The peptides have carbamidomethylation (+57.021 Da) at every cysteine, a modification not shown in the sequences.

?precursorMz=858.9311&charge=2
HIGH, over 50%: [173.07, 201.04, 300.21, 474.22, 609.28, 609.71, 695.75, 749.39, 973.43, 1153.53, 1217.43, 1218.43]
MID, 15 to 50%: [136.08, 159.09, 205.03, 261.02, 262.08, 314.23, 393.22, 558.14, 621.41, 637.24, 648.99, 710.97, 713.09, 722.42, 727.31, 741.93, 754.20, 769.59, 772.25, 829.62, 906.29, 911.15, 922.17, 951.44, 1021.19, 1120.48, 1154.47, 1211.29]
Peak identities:
772.25	y6
829.62	y7
973.43	y9
1120.48	y10
1217.43	y11
609.28	y11 2+
201.04	b2
314.23	b3
173.07	a2
136.08	immonium Y
Hits:
- TVLADPM(ox)GSGLYSYVK: fairly high
Mods: oxidation on M7
Formula: C77H121N17O25S
Monoisotopic mass: 1715.8440 Da
Mass error: +2.1 ppm
Protein: cysteine synthase (Tery_4742, Q10VM5)
Location: 201-216
Observed mass: 1715.848 Da
Order not shown by the fragments: T1-V2, A4-D5, G8-S9, L11-K16

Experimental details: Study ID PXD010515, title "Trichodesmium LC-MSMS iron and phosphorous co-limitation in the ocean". Organism(s): Trichodesmium erythraeum IMS101. The sample: strain: IMS101. The digest was prepared with trypsin. Instrument used: Orbitrap Fusion. The fragment scans are low resolution (about ±0.5 m/z).